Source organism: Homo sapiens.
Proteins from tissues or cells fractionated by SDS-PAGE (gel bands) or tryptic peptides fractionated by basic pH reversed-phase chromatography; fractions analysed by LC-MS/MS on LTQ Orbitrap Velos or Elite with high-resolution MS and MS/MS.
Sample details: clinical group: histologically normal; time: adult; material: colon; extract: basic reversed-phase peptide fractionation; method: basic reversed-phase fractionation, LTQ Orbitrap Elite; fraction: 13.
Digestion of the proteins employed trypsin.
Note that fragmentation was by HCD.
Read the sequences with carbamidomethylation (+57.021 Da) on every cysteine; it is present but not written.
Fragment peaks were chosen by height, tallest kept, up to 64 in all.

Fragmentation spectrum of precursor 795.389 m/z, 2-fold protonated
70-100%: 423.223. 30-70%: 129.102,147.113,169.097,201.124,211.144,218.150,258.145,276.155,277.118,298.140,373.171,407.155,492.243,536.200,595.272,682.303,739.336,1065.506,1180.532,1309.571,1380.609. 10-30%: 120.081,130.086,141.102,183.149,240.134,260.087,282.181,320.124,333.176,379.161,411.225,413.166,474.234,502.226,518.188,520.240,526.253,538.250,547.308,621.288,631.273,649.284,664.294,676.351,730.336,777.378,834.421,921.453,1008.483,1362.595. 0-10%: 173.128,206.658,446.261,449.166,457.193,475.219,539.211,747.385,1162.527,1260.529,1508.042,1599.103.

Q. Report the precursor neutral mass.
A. First m/z − 1.00728, then × 2: 1588.763 Da.

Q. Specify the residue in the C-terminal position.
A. Lysine, i.e. K.

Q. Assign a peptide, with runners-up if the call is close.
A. LPAENGSSSAETLN(+0.98)AK
How sure: near certain, 99%

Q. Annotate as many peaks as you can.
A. 147.113: y1+, 218.150: y2+, 333.176: y3+, 446.261: y4+, 547.308: y5+, 676.351: y6+, 747.385: y7+, 834.421: y8+, 921.453: y9+, 1008.483: y10+, 1065.506: y11+, 211.144: b2+, 282.181: b3+, 411.225: b4+, 129.102: y1-H2O+, 130.086: y1-NH3+, 201.124: y2-NH3+, 1162.527: y12-NH3+, 1362.595: y14-NH3+, 730.336: y15-NH3++, 183.149: a2+, 298.140: PAE internal

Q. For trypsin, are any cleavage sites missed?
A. None present.

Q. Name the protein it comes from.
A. Myosin light chain kinase, smooth muscle (MYLK, Q15746), residues 991 to 1006.